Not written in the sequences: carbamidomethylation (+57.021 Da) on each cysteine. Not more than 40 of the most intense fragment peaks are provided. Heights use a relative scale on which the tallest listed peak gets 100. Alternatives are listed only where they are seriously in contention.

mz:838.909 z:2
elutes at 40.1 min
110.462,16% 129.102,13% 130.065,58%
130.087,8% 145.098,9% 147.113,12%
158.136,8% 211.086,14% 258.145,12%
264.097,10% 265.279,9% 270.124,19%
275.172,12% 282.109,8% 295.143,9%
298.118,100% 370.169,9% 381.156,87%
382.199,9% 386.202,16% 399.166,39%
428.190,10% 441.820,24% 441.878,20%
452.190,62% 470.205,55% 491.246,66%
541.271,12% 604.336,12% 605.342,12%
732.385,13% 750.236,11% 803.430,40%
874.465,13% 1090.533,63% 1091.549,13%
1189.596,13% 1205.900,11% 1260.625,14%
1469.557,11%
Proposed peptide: [+42.0106]-SWTAVDTAAQISEQK
Probability: 0.99
Lower-ranked matches: n/a
Mods: acetylation on the N-terminus
Formula: C72H113N19O27
Explained intensity: 52%
Protein match: HLA class I histocompatibility antigen, alpha chain E (HLA-E, P13747)
Location: 153-167
Annotated peaks: 298.118 is b2-H2O | 491.246 is y4 | 1090.533 is y10 | 470.205 is b4-H2O | 803.430 is y7 | 399.166 is b3-H2O | 386.202 is y3-H2O | 1260.625 is y12 | 1189.596 is y11 | 129.102 is y1-H2O | 732.385 is y6 | 874.465 is y8 | 258.145 is y2-NH3 | 147.113 is y1 | 275.172 is y2 | 604.336 is y5 | 130.087 is y1-NH3

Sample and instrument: This sample is of Homo sapiens origin. The enzyme used for digestion was trypsin. Precursors were fragmented using HCD.